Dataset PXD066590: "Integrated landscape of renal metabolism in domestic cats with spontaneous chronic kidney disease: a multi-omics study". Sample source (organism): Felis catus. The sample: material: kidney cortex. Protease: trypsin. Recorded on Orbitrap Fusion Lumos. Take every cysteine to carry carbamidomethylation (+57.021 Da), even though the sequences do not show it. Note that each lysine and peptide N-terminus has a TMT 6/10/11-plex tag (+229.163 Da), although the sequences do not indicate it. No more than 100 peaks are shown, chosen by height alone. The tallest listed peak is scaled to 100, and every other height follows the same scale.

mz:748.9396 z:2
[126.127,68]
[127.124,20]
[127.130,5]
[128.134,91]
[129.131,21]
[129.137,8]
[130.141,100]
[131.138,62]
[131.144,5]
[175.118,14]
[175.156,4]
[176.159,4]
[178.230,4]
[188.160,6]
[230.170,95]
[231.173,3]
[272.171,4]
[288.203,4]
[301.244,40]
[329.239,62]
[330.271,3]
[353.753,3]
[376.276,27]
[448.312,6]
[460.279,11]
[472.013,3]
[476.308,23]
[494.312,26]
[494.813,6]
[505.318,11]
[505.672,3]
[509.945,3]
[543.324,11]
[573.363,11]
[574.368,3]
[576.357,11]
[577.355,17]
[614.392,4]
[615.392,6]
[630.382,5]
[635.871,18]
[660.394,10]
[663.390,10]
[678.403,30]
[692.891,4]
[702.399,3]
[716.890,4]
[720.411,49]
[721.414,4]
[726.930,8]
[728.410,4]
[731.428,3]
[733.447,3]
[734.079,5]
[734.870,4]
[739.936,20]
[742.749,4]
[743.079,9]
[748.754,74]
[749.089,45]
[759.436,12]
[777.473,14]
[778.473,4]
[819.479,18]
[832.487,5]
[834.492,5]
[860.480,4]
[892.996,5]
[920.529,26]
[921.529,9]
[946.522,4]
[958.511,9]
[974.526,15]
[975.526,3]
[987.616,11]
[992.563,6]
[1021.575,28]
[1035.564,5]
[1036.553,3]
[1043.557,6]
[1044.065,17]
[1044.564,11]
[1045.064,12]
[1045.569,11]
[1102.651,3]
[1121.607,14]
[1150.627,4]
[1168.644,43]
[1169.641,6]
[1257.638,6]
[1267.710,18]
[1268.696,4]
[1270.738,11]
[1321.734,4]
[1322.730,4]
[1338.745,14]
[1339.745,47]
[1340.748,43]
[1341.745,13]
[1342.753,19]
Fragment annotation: y1 376.276, y2 505.318, y3 576.357, y4 663.390, y5 720.411, y6 819.479, y7 920.529, y8 1021.575, y9 1168.644, b1 329.239, b2 476.308, b3 577.355, b4 678.403, b5 777.473, b6 834.492, b8 992.563, b9 1121.607, y5-H2O 702.399, y9-H2O 1150.627, b4-H2O 660.394, a1 301.244, a2 448.312, precursor-H2O 2+ 739.936, whole tag 230.170, reporter 126.127, reporter 127.124, reporter 127.130, reporter 128.134, reporter 129.131, reporter 129.137, reporter 130.141, reporter 131.138, reporter 131.144, whole tag iso1 231.173, y5 iso1 721.414, b5 iso1 778.473, y7 iso1 921.529, y9 iso1 1169.641
Possible identities:
1. VFTTVGSAEK 0.99
Calculated mass: 1495.8652 Da; Bonds covered: 9 of 9; Protein: Fatty acid synthase (FASN, A0ABI7YDG3); Stretches of unproven order: none